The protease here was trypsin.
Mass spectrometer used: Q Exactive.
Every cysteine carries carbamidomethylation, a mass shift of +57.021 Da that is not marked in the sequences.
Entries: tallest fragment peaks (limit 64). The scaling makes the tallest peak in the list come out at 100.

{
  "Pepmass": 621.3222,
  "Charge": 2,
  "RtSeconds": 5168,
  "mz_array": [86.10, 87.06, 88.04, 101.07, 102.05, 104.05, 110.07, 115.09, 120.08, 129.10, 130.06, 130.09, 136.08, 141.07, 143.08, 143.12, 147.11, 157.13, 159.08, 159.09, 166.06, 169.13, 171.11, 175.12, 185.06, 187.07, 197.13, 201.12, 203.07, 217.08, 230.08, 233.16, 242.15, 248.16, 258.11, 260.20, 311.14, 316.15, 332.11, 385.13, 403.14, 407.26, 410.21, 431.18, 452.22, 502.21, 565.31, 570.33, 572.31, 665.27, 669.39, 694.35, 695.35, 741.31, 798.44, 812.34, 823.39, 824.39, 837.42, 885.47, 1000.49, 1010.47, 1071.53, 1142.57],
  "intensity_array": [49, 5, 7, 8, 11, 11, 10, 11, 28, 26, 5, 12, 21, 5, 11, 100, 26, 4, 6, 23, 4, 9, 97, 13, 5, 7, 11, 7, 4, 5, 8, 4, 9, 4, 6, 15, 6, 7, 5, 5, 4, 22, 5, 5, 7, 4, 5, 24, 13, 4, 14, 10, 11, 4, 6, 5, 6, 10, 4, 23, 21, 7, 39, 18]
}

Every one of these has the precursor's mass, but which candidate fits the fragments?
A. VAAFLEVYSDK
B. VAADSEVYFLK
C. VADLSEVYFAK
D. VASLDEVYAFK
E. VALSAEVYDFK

Answer: B
b and y ions that find a matching peak: 6 for A, 12 for B, 4 for C, 4 for D and 4 for E.

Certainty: very high, 99%
Fragment annotation: {"y1": 147.11, "y2": 260.20, "y3": 407.26, "y4": 570.33, "y5": 669.39, "y6": 798.44, "y7": 885.47, "y8": 1000.49, "y9": 1071.53, "y10": 1142.57, "b2": 171.11, "b3": 242.15, "y1-H2O": 129.10, "y1-NH3": 130.09, "a2": 143.12, "int. AA-CO": 115.09, "int. AA": 143.08, "int. AD-CO": 159.08, "int. DS-H2O": 185.06, "int. AD": 187.07, "int. DS": 203.07, "int. SE": 217.08, "int. AAD": 258.11, "int. YF": 311.14, "int. SEV": 316.15, "int. DSE": 332.11, "int. ADSE": 403.14, "int. VYF": 410.21, "int. DSEV": 431.18, "immonium L/I": 86.10, "immonium D": 88.04, "immonium E": 102.05, "immonium F": 120.08, "immonium Y": 136.08}